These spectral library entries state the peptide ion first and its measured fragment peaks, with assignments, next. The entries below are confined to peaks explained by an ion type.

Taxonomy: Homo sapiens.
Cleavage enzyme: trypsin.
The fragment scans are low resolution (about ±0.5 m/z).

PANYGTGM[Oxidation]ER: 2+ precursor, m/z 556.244
283.20 23 b3
418.35 28 a4
429.24 22 b4-NH3
446.27 30 b4
508.39 29 y4
609.36 26 y5
666.40 100 y6
667.38 22 y6 M+1
829.43 39 y7
943.52 56 y8
944.51 21 y8 M+1
Match probability: 0.99